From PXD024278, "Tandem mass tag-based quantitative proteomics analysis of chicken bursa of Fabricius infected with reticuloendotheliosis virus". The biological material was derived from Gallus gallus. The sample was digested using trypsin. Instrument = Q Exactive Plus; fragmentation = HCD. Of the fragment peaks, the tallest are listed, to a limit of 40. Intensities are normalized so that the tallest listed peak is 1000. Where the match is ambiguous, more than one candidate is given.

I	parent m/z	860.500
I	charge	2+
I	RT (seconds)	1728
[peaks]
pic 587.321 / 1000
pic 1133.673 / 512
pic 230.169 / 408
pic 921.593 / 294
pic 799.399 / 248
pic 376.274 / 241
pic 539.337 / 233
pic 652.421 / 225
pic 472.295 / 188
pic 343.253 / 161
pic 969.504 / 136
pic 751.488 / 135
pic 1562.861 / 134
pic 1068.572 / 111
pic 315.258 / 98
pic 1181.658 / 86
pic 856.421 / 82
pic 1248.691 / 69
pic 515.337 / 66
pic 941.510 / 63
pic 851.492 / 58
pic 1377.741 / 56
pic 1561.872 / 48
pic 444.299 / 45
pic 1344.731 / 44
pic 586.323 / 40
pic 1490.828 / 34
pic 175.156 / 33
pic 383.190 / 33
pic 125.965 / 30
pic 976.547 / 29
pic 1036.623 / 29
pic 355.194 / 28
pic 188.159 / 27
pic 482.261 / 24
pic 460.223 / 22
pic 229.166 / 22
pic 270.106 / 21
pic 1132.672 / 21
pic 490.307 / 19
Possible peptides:
#1 [TMT6plex]-LEDPDGIVLYK[TMT6plex], 99%
Modified residues: a TMT 6/10/11-plex tag on the N-terminus and a TMT 6/10/11-plex tag on K11
Calculated mass: 1718.9860 Da
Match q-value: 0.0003
Measured neutral mass: 1718.985 Da
Residues the ladder does not order: none
Peaks accounted for:
y1: 376.274
y2: 539.337
y3: 652.421
y4: 751.488
y6: 921.593
y7: 1036.623
y8: 1133.673
y9: 1248.691
y10: 1377.741
b1: 343.253
b2: 472.295
b3: 587.321
b5: 799.399
b6: 856.421
b7: 969.504
b8: 1068.572
b9: 1181.658
b10: 1344.731
a1: 315.258
a2: 444.299
a7: 941.510
precursor-H2O++: 851.492
PDG internal: 270.106
PDGI internal: 383.190
PDGIV internal: 482.261
intact tag: 230.169